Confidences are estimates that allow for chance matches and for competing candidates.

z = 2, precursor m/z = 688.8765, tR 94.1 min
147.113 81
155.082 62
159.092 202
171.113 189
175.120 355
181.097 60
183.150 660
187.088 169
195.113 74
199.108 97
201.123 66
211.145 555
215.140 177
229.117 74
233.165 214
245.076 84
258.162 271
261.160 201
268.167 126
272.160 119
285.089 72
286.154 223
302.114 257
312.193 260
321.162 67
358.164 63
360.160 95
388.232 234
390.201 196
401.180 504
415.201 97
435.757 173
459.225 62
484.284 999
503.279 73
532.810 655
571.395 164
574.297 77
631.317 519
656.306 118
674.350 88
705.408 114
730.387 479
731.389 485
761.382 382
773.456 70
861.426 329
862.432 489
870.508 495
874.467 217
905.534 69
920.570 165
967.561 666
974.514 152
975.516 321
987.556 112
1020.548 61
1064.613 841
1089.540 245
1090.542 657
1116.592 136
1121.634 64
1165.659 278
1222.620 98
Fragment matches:
175.120 → y1 +R
674.350 → y6
761.382 → y7 +S
874.467 → y8 +I
987.556 → y9 +L
1116.592 → y10 +E
261.160 → b2 +LF
390.201 → b3 +E
286.154 → y2-H2O
233.165 → a2
ID: LFELISSSVPER (good, 90%)
Modifications: none | Error: +2.7 ppm | Explained intensity: 13% | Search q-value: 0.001 | Observed mass: 1375.738 Da | Order taken from the database: L1-F2, S7-E11
Probably mixed in: VWDLMVGADNVR (2+, m/z 687.85): y3 388.232, b3 401.180, y5 574.297, y6 631.317, y7 730.387, y8 861.426, y9 974.514, y10 1089.540

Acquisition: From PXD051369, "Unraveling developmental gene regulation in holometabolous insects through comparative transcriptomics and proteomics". Origin (species): Bombyx mori. Sample details: material: whole animal; time: pupa, day 3 post-pupation; stage: pupa. Cleavage enzyme: trypsin. Setup: Orbitrap Exploris 480, HCD.